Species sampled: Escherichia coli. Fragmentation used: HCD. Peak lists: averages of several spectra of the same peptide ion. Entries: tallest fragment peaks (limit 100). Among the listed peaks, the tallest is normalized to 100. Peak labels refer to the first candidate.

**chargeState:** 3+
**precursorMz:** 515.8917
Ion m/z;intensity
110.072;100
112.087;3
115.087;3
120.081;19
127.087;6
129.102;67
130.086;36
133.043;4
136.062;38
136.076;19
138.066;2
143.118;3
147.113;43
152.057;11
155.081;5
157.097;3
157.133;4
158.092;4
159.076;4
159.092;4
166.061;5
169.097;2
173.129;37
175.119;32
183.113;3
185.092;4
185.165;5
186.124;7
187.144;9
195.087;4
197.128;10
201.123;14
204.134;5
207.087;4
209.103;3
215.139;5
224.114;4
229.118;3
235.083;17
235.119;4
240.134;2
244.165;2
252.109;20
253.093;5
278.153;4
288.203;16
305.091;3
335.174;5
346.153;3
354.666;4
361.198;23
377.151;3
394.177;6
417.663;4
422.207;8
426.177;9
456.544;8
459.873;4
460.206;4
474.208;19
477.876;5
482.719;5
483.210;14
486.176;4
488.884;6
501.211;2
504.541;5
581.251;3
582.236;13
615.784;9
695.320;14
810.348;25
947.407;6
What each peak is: 147.11: y1; 278.15: y2; 335.17: y3; 422.21: y4; 582.24: y5; 695.32: y6; 810.35: y7; 947.41: y8; 474.21: y8++; 477.88: y12+++; 252.11: b2; 486.18: b4; 426.18: b7++; 482.72: b8++; 129.10: y1-H2O; 130.09: y1-NH3; 235.08: b2-NH3; 581.25: b5-H2O; 417.66: b7-NH3++; 224.11: a2; 173.13: int(SL-CO); 183.11: int(SL-H2O); 201.12: int(SL); 229.12: int(DL); 253.09: int(HD); 305.09: int(C(cam)SG); 110.07: imm. H; 133.04: imm. C(cam)
Putative peptide: NHM(ox)SLHDLC(cam)SGMK, 0.99
Modified residues: oxidation on M3 and carbamidomethylation on C9
Monoisotopic mass: 1544.6534 Da
Explained intensity: 59%
Cleavages seen: 11 of 12
Source protein: Phosphoglucosamine mutase (glmM, P31120)
Location: 355-367
Organism: Escherichia coli
Order taken from the database: M3-S4